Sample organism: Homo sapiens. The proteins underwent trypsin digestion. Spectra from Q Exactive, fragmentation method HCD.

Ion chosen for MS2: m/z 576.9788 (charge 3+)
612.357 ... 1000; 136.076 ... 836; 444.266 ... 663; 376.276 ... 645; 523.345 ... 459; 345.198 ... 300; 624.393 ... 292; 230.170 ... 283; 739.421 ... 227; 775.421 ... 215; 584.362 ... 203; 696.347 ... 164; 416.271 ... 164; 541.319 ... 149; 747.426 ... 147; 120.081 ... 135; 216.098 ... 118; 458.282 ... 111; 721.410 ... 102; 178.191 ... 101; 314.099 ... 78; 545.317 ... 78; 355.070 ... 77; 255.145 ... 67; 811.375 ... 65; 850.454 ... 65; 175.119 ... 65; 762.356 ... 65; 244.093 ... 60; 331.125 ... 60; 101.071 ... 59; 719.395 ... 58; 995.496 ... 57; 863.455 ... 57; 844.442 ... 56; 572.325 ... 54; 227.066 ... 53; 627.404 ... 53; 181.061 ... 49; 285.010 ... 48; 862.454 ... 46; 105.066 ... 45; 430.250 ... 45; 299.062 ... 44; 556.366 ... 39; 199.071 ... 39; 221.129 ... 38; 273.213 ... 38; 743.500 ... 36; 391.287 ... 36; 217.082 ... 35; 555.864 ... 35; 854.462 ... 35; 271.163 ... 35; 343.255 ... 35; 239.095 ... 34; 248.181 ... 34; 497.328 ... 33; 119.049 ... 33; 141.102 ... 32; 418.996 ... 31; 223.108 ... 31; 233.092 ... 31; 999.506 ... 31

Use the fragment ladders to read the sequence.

Precursor neutral mass is 1727.915 Da (m/z 576.9788, charge state 3+).

In the y series, reading runs from the C-terminus and begins at water plus a proton (19.018):
y1 376.276: +357.258 = K(+229.16)
y2 523.345: +147.069 = F
y3 624.393: +101.048 = T
y4 739.421: +115.028 = D
Whole peptide (MH+) minus the last y ion: 989.50 = an unread stretch

Take a proton (1.007) as the start and read the b series from the N-terminus:
b1 345.198: +344.191 = D with the terminal +229.16
b2 444.266: +99.068 = V
b3 541.319: +97.053 = P
b4 612.357: +71.038 = A
b5 775.421: +163.064 = Y
b6 862.454: +87.033 = S

Joining the ladders at b 862.454 and y 739.421: 128.05 = Q

The peptide matched here is [TMT6plex]-DVPAYSQDTFK[TMT6plex]; its mass is calculated as 1727.914 Da.

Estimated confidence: 99%
Identified fragments: b4 (612.357); Y immonium (136.076); b2 (444.266); y1 (376.276); y2 (523.345); b1 (345.198); y3 (624.393); whole tag (230.170); y4 (739.421); b5 (775.421); a4 (584.362); a2 (416.271); b3 (541.319); a5 (747.426); F immonium (120.081); internal SQ (216.098); y4-H2O (721.410); y5-NH3 (850.454); internal QD (244.093); internal SQD (331.125); Q immonium (101.071); b6-H2O (844.442); b6 (862.454); internal DT-H2O (199.071); internal DT (217.082)